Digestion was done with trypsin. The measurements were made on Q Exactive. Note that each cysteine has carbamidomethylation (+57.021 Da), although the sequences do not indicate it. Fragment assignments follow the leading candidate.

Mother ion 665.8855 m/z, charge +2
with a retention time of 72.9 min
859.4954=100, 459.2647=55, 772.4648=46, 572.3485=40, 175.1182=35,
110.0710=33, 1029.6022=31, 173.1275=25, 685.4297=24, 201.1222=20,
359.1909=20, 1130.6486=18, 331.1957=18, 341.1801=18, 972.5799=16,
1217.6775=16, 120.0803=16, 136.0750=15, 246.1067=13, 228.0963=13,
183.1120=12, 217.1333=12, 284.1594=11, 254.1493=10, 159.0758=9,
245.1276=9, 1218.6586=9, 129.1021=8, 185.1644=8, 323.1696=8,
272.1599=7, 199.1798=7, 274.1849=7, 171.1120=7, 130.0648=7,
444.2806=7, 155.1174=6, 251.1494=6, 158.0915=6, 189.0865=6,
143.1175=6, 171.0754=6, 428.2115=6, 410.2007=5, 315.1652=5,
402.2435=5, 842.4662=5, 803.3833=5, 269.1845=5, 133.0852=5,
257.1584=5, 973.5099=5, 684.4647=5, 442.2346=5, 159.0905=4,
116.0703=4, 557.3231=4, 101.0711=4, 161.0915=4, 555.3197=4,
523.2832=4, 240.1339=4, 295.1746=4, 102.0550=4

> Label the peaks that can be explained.
  101.0711 imm(Q)
  143.1175 int(GL-CO)
  158.0915 y1-NH3
  159.0758 int(TG)
  161.0915 int(ST-CO)
  171.0754 int(ST-H2O)
  171.1120 int(GL)
  173.1275 a2
  175.1182 y1
  183.1120 b2-H2O
  189.0865 int(ST)
  201.1222 b2
  228.0963 int(STG-H2O)
  246.1067 int(STG)
  254.1493 int(TGL-H2O)
  257.1584 y2-NH3
  272.1599 int(TGL)
  274.1849 y2
  284.1594 b3-H2O
  331.1957 a4
  341.1801 b4-H2O
  359.1909 b4
  402.2435 y3
  442.2346 y4-NH3
  459.2647 y4
  555.3197 y5-NH3
  572.3485 y5
  685.4297 y6
  772.4648 y7
  842.4662 y8-NH3
  859.4954 y8
  972.5799 y9
  1029.6022 y10
  1130.6486 y11
  1217.6775 y12

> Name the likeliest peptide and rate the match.
- ISTGLSSLLGQVR [0.99]

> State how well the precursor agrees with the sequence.
Error in ppm: -3.9 (calculated m/z 665.8881).